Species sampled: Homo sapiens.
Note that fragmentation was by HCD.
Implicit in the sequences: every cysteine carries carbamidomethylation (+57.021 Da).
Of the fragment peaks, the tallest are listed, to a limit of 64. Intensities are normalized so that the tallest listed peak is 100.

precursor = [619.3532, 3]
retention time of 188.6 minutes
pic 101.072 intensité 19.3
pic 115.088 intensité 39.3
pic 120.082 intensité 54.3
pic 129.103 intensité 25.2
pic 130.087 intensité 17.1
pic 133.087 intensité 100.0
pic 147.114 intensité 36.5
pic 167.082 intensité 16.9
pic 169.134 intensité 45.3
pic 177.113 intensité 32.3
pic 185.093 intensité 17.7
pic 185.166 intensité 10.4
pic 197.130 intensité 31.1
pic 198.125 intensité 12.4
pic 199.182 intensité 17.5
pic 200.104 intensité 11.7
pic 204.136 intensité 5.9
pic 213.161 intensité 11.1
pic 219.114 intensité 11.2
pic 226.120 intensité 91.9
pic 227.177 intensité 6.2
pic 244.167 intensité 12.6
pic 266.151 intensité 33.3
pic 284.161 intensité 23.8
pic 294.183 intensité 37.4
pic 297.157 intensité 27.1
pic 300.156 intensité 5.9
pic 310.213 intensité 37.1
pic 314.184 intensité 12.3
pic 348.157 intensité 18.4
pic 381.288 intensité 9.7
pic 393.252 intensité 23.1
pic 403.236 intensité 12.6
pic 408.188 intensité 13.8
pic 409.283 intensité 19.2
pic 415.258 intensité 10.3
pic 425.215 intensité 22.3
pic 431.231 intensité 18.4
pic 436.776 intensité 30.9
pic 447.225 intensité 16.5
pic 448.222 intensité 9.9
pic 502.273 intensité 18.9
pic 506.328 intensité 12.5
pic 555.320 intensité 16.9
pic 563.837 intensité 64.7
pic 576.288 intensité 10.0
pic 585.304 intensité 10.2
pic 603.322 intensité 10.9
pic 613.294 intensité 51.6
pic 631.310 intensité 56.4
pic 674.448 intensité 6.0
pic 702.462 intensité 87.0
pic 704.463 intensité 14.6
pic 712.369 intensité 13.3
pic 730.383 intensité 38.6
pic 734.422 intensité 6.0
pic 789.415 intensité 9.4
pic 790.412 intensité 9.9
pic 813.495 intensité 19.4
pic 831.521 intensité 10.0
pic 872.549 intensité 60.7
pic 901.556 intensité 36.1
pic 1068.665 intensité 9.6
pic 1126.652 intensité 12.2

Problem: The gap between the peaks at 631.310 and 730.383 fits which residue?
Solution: That is a gap of 99.073, so it matches valine (V) (residue mass 99.068).

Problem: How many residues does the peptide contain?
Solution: It contains 17 residues.

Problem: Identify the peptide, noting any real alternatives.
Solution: PSVFAEVPQAQPVLVFK - very strong, 99%

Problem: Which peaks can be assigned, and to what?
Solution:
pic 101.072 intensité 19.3 immonium Q
pic 115.088 intensité 39.3 unknown
pic 120.082 intensité 54.3 immonium F
pic 129.103 intensité 25.2 y1-H2O
pic 130.087 intensité 17.1 y1-NH3
pic 133.087 intensité 100.0 unknown
pic 147.114 intensité 36.5 y1
pic 167.082 intensité 16.9 b2-H2O
pic 169.134 intensité 45.3 unknown
pic 177.113 intensité 32.3 unknown
pic 185.093 intensité 17.7 b2
pic 185.166 intensité 10.4 VL-CO internal
pic 197.130 intensité 31.1 y3 2+
pic 198.125 intensité 12.4 PQ-CO internal
pic 199.182 intensité 17.5 unknown
pic 200.104 intensité 11.7 QA internal
pic 204.136 intensité 5.9 unknown
pic 213.161 intensité 11.1 VL internal
pic 219.114 intensité 11.2 FA internal
pic 226.120 intensité 91.9 PQ internal
pic 227.177 intensité 6.2 unknown
pic 244.167 intensité 12.6 unknown
pic 266.151 intensité 33.3 b3-H2O
pic 284.161 intensité 23.8 b3
pic 294.183 intensité 37.4 y2
pic 297.157 intensité 27.1 PQA internal
pic 300.156 intensité 5.9 AEV internal
pic 310.213 intensité 37.1 PVL internal
pic 314.184 intensité 12.3 unknown
pic 348.157 intensité 18.4 FAE internal
pic 381.288 intensité 9.7 unknown
pic 393.252 intensité 23.1 y3
pic 403.236 intensité 12.6 a4
pic 408.188 intensité 13.8 unknown
pic 409.283 intensité 19.2 PVLV internal
pic 415.258 intensité 10.3 unknown
pic 425.215 intensité 22.3 PQAQ internal
pic 431.231 intensité 18.4 b4
pic 436.776 intensité 30.9 unknown
pic 447.225 intensité 16.5 VFAE internal
pic 448.222 intensité 9.9 unknown
pic 502.273 intensité 18.9 b5
pic 506.328 intensité 12.5 unknown
pic 555.320 intensité 16.9 y10-NH3 2+
pic 563.837 intensité 64.7 y10 2+
pic 576.288 intensité 10.0 unknown
pic 585.304 intensité 10.2 unknown
pic 603.322 intensité 10.9 unknown
pic 613.294 intensité 51.6 b6-H2O
pic 631.310 intensité 56.4 b6
pic 674.448 intensité 6.0 unknown
pic 702.462 intensité 87.0 y6
pic 704.463 intensité 14.6 unknown
pic 712.369 intensité 13.3 b7-H2O
pic 730.383 intensité 38.6 b7
pic 734.422 intensité 6.0 unknown
pic 789.415 intensité 9.4 unknown
pic 790.412 intensité 9.9 unknown
pic 813.495 intensité 19.4 y7-NH3
pic 831.521 intensité 10.0 unknown
pic 872.549 intensité 60.7 unknown
pic 901.556 intensité 36.1 y8
pic 1068.665 intensité 9.6 unknown
pic 1126.652 intensité 12.2 unknown

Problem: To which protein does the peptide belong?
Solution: Aspartate aminotransferase, cytoplasmic (GOT1, P17174), residues 4 to 20.

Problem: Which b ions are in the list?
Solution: b2, b3, b4, b5, b6 and b7.

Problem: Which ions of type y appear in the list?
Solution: y1, y2, y3, y6, y8 and y10.